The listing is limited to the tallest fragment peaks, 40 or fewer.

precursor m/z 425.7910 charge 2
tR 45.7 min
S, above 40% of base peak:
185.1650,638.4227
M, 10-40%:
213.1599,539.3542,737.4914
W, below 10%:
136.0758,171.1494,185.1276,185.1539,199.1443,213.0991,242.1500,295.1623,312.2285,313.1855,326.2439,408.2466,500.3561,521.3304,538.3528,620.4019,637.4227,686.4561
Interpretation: IVVLLQR(+10.01)
Confidence: 99%
PTMs: a heavy SILAC label on R7
Chemical formula: C33[13C]6H73N7[15N]4O9
Intensity explained: 93%
Bonds covered: 5 of 6
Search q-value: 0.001
Protein: Proteasome activator complex subunit 1 (PSME1, Q06323)
Position in protein: 110-116
Organism: Homo sapiens
Measured neutral mass: 849.567 Da
Peak identities: 638.4227 = y5, 185.1650 = a2, 213.1599 = b2, 539.3542 = y4, 737.4914 = y6, 185.1276 = y1, 312.2285 = b3, 313.1855 = y2, 171.1494 = int. VV-CO, 199.1443 = int. VV, 242.1500 = int. LQ, 326.2439 = int. VLL

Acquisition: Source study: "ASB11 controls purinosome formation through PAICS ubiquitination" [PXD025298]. This sample is of Homo sapiens origin. Sample conditions: material: kidney cells; treatment: proteasome inhibitor MG132; dose: 1 mM; time: 16 hours; medium: SILAC DMEM with 10% dialyzed fetal bovine serum; extract: K-ε-GG ubiquitin remnant peptide enrichment; method: SILAC (heavy Arg10/Lys6 vs light), Orbitrap Elite; silac mix: ASB11 overexpression (heavy) vs empty vector (light). Proteolysis was carried out with trypsin. Fragmentation type: HCD.